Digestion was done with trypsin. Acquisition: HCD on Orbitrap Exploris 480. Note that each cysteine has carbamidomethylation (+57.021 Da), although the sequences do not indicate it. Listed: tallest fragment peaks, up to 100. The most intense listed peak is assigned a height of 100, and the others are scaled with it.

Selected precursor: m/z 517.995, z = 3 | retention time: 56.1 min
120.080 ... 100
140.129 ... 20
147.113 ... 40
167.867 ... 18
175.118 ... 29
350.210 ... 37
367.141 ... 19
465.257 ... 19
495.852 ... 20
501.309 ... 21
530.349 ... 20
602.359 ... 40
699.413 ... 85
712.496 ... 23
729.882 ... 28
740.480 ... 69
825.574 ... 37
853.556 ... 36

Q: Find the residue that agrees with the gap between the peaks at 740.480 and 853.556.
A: The spacing of 113.076 matches leucine or isoleucine (L/I), whose residue mass is 113.084.

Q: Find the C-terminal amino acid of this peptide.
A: Arginine, written R.

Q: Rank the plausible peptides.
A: FLLRPLIPTNLVR (99%)

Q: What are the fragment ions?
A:
mz,ion
120.080,Imm-F
175.118,y1+
350.210,y6++
501.309,y4+
530.349,b4+
602.359,y5+
699.413,y6+
740.480,b6+
853.556,b7+

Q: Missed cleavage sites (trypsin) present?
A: It has none.

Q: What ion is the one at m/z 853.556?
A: The ion b7+ accounts for m/z 853.556: the first 7 residues (FLLRPLI), charge 1+.